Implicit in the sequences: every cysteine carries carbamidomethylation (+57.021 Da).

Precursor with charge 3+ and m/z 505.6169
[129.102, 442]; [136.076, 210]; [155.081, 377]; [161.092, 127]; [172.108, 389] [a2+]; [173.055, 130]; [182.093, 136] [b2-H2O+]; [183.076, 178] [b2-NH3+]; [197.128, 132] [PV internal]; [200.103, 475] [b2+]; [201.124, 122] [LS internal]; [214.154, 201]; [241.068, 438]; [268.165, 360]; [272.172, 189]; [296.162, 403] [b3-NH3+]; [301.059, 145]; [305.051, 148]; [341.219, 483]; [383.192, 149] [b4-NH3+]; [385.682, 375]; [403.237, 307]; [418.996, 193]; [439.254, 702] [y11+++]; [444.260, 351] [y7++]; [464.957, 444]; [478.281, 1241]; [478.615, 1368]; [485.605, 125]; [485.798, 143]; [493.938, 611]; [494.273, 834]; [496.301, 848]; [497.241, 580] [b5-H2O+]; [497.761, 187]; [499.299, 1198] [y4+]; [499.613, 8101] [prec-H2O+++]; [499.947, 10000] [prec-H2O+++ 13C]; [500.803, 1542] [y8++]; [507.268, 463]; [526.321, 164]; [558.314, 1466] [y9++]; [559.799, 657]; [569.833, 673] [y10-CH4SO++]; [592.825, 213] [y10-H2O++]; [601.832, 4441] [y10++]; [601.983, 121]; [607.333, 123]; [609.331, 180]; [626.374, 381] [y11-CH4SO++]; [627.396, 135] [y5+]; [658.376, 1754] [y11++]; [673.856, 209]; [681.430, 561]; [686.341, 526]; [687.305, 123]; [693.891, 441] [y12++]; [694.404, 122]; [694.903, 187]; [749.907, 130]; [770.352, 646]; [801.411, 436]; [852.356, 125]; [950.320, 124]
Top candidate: QALSDLM(ox)IKPVQR [99%]
PTMs: oxidation on M7
Error: +0.1 ppm
Intensity explained: 70%
Bonds covered: 8 of 12
Measured neutral mass: 1513.829 Da

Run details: The biological material was derived from Homo sapiens. Peptides were generated by digestion with trypsin. MS/MS fragmentation: HCD.